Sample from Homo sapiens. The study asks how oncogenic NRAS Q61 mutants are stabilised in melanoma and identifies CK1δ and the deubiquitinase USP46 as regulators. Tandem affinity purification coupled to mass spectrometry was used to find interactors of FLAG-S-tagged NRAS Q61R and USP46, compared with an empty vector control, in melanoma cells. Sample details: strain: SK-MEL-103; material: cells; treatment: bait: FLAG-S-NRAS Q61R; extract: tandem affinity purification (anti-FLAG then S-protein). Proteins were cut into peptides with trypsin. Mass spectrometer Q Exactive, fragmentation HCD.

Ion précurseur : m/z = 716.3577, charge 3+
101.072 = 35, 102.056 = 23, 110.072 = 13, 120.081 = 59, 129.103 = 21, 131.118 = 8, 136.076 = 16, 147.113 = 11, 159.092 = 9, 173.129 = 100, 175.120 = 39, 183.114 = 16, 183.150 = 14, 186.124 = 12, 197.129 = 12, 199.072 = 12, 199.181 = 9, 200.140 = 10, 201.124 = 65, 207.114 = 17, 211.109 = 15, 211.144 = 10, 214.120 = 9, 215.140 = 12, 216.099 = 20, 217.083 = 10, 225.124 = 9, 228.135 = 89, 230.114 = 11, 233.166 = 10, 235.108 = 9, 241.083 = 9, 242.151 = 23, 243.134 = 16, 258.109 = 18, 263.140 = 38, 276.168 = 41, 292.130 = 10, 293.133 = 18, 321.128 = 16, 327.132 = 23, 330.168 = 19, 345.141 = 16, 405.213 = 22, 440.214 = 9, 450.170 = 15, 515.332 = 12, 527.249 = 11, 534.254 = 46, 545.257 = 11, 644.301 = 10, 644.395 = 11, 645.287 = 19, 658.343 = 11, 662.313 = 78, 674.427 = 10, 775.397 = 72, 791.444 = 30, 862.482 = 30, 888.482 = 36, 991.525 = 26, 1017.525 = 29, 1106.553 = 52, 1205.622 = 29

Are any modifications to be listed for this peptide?
Modifications to report: none.

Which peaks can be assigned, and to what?
175.12,y1+ +R
276.17,y2+ +T
405.21,y3+ +E
534.25,y4+ +E
662.31,y5+ +Q
775.40,y6+ +L
888.48,y7+ +L
1017.53,y8+ +E
201.12,b2+ +SL
330.17,b3+ +E
545.26,b5+ +SQ
658.34,b6+ +L
644.30,y5-H2O+
645.29,y5-NH3+
183.11,b2-H2O+
527.25,b5-H2O+
173.13,a2+
199.07,int. ES-H2O
215.14,int. LE-CO
216.10,int. SQ
217.08,int. ES
225.12,int. LE-H2O
230.11,int. TQ
242.15,int. QL
243.13,int. LE
258.11,int. QE
327.13,int. ESQ-H2O
345.14,int. ESQ
101.07,Q immonium
102.06,E immonium

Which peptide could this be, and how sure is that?
SLESQLQDTQELLQEETR [secure]

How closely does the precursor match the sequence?
From the calculated m/z, 716.3536, an error of +5.7 ppm follows.

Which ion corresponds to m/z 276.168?
The peak at m/z 276.168 is assigned to y2+, which represents the last 2 residues (TR), charge 1+.

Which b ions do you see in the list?
b2, b3, b5 and b6.

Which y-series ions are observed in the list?
y1, y2, y3, y4, y5, y6, y7 and y8.